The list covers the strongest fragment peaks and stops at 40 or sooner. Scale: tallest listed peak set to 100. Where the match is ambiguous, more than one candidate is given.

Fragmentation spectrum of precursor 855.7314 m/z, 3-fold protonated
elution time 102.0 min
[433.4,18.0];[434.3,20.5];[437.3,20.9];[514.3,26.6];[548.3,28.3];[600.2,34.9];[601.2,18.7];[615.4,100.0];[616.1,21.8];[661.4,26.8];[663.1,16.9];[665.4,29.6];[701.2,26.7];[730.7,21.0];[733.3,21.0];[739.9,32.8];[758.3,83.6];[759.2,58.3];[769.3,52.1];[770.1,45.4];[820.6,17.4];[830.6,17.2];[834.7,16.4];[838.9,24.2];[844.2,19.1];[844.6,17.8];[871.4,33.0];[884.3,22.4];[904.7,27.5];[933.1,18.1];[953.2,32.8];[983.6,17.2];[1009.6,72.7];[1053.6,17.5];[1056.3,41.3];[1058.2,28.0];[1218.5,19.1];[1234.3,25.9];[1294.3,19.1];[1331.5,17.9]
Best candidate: [TMT6plex]-NGITPGDC[Carbamidomethyl]SSLM[Oxidation]SEIGTYFDR [98%]
PTMs: a TMT 6/10/11-plex tag on the N-terminus, carbamidomethylation on C8 and oxidation on M12
Formula: C105[13C]4H170N27[15N]O39S2
Mass error: -0.1 ppm
Backbone bonds with an ion: 12 of 20
Observed mass: 2564.172 Da
Order not fixed by the main ion series: N1-I3, P5-G6, C8-S10, S13-E14, F19-R21
Fragment assignments:
* 437.3 = y3
* 514.3 = b3
* 600.2 = y4
* 615.4 = b4
* 665.4 = y11-H2O++
* 701.2 = y5
* 730.7 = b12-H2O++
* 739.9 = b12++
* 758.3 = y6
* 769.3 = b6
* 838.9 = b14-H2O++
* 871.4 = y7
* 884.3 = b7
* 904.7 = b15++
* 933.1 = b16++
* 983.6 = b17++
* 1218.5 = b10
* 1331.5 = b11

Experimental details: The sample material stems from Paulinella chromatophora. Protein digestion was performed with trypsin. Setup: Orbitrap Fusion Lumos, CID. Fragments were measured at unit resolution, so match them within 0.5 m/z.